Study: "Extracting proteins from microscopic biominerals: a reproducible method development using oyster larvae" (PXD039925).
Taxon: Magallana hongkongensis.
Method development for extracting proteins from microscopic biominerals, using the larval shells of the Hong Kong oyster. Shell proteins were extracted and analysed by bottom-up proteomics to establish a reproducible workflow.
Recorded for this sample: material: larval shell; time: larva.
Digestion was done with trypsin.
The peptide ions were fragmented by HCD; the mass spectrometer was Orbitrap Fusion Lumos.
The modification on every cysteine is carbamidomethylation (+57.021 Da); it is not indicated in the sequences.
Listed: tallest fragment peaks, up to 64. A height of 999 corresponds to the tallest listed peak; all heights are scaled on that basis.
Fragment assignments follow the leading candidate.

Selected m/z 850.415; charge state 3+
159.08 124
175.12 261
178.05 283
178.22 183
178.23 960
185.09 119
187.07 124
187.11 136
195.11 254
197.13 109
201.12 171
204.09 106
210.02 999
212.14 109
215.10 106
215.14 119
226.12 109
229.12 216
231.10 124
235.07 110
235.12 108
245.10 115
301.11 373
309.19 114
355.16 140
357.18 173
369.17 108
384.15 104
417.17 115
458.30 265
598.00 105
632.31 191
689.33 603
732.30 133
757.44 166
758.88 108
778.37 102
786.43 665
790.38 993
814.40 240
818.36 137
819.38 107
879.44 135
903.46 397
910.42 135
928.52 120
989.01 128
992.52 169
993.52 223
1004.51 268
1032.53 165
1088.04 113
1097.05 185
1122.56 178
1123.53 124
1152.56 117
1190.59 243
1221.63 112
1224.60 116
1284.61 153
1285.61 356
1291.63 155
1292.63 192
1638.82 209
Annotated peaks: nothing assigned
Proposed peptides: no confident match
Observed mass: 2548.223 Da